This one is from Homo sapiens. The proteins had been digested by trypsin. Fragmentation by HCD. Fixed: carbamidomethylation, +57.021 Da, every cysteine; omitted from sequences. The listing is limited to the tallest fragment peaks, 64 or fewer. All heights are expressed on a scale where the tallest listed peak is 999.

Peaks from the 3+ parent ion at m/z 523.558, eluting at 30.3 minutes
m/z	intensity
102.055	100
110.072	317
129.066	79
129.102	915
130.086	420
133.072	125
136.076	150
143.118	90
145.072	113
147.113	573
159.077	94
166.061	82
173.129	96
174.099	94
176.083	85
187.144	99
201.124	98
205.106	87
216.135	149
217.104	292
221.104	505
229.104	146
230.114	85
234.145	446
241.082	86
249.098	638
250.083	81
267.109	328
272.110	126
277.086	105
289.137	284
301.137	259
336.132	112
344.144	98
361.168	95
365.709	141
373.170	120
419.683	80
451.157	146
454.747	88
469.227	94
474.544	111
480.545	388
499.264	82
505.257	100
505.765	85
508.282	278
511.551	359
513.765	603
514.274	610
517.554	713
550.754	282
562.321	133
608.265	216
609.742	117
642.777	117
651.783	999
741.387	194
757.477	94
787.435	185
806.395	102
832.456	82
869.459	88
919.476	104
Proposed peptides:
  EHSDYVRCGCASK | very high
Modified residues: only the fixed ones
Chemical formula: C62H97N21O23S2
Monoisotopic mass: 1567.6508 Da
Explained intensity: 51%
From protein: U3 small nucleolar RNA-associated protein 15 homolog (UTP15, Q8TED0)
Protein positions: 162-174
Organism: Homo sapiens
Precursor neutral mass: 1567.652 Da
Ions assigned: {"102.055": "a1", "110.072": "imm H", "129.102": "y1-H2O", "130.086": "y1-NH3", "136.076": "imm Y", "147.113": "y1", "159.077": "internal-AS", "216.135": "y2-H2O", "234.145": "y2", "249.098": "b2-H2O", "267.109": "b2", "336.132": "b3-H2O", "419.683": "y7++", "451.157": "b4-H2O", "469.227": "y8++", "480.545": "y12+++", "517.554": "prec-H2O+++", "550.754": "y9++", "608.265": "y10++", "642.777": "y11-H2O++", "651.783": "y11++"}